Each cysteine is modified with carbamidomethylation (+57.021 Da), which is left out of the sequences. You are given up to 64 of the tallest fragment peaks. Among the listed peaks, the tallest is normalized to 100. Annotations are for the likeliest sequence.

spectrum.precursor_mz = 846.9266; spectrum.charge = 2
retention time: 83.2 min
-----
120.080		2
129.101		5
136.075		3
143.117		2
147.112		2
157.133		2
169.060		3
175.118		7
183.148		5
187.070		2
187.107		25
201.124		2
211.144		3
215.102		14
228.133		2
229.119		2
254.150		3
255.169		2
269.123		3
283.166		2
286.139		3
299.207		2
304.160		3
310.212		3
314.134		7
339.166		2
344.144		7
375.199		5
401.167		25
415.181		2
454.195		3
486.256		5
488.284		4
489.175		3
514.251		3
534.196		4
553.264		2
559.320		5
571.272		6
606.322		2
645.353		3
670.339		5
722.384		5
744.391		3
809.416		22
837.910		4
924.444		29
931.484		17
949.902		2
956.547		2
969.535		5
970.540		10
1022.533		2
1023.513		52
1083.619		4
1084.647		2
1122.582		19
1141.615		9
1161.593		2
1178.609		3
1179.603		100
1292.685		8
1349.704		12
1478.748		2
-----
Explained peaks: y1 +R = 175.12; y2 +E = 304.16; y3 +A = 375.20; y4 +L = 488.28; y5 +A = 559.32; y6 +Y = 722.38; y7 +S = 809.42; y8 +N[Deamidated] = 924.44; y9 +V = 1023.51; y10 +V = 1122.58; y11 +G = 1179.60; y12 +I = 1292.69; y13 +G = 1349.70; y14 +E = 1478.75; b2 +DV = 215.10; b3 +E = 344.14; b4 +G = 401.17; b5 +I = 514.25; b6 +G = 571.27; b7 +V = 670.34; y11-H2O = 1161.59; b6-H2O = 553.26; a2 = 187.11; a5 = 486.26; precursor-H2O++ = 837.91; internal EG-H2O = 169.06; internal EG = 187.07; internal VE-CO = 201.12; internal GIG = 228.13; internal VE = 229.12; internal VEG = 286.14; imm. Y = 136.08
Call: DVEGIGVVN[Deamidated]SYALAER
Posterior probability: 99%
Molecular formula: C73H117N19O27
Share of listed intensity explained: 76%
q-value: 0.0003
Taxon: Pisum sativum
Measured neutral mass: 1691.839 Da

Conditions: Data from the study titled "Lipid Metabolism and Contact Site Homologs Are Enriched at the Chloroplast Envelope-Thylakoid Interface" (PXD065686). The specimen is from Lathyrus oleraceus. The sample: material: chloroplast membrane fraction; extract: sucrose gradient membrane fraction, in-gel tryptic digest. Digest: trypsin. Instrument used: Orbitrap Eclipse.